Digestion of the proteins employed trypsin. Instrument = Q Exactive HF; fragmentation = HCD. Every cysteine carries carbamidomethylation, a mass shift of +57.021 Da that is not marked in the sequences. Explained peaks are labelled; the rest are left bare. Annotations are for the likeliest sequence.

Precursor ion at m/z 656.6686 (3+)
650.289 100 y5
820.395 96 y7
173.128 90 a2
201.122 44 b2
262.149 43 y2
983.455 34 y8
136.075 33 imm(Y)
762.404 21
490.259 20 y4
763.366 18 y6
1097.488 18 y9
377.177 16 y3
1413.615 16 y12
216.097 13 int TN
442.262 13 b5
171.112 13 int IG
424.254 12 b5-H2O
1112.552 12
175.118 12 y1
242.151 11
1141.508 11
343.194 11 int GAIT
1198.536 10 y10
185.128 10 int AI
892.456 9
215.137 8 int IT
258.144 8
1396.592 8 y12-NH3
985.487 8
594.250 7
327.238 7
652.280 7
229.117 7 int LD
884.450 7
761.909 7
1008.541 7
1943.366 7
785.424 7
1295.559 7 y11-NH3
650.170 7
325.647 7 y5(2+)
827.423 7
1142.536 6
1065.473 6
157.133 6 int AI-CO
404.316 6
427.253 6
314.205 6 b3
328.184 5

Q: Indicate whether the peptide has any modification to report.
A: None.

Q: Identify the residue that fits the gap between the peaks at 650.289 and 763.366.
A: Peak-to-peak difference 113.077; matches leucine or isoleucine (L/I), residue mass 113.084.

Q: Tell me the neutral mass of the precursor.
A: That works out to 1966.984 Da: (m/z − 1.00728) × 3.

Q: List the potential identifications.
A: SIIGAITNTNYGICLDSR
Conf.: 99%

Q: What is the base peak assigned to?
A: m/z 650.289: y5, the last 5 residues (CLDSR), charge 1+.

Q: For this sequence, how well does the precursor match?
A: m/z calculated: 656.6667. Resulting error: +2.9 ppm.

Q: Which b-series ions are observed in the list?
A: b2, b3 and b5.

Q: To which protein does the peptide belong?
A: Colipase (Clps, Q9CQC2, Mus musculus), residues 92 to 109.